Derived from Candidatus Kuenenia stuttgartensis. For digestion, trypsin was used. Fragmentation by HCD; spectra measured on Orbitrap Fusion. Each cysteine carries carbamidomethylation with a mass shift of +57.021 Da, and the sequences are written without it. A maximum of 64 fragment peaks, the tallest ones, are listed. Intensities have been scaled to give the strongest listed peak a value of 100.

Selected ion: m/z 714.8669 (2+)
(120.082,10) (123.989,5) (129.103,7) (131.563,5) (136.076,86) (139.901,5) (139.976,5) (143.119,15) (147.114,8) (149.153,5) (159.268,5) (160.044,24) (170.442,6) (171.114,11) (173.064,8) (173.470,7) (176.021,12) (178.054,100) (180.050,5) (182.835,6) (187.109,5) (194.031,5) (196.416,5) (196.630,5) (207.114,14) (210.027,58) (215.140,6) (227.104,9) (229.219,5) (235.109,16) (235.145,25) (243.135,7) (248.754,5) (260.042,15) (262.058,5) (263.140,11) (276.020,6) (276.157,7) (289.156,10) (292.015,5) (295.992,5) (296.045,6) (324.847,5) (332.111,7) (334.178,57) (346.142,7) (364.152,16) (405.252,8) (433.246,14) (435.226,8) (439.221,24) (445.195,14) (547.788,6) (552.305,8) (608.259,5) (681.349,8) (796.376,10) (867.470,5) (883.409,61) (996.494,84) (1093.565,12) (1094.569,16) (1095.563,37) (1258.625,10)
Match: GLYVISDEIYEK (confidence 0.99)
Formula: C66H101N13O22
Calculated monoisotopic mass: 1427.7184 Da
Precursor mass error: +0.6 ppm
Backbone bonds with an ion: 10 of 11
Precursor neutral mass: 1427.719 Da
Residues whose order the peaks leave open: G1-L2
Annotation:
Imm-Y 136.08
y8 996.49
y7 883.41
b3 334.18
y9 1095.56
internal YV-CO 235.15
y3 439.22
a2 143.12
internal ISDE 445.20
b4 433.25
internal YV 263.14
b2 171.11
y10 1258.63
y6 796.38
y5 681.35
a4 405.25
y4 552.31
y1 147.11
internal SDE 332.11
y2 276.16
internal EI 243.14
y1-H2O 129.10
internal EI-CO 215.14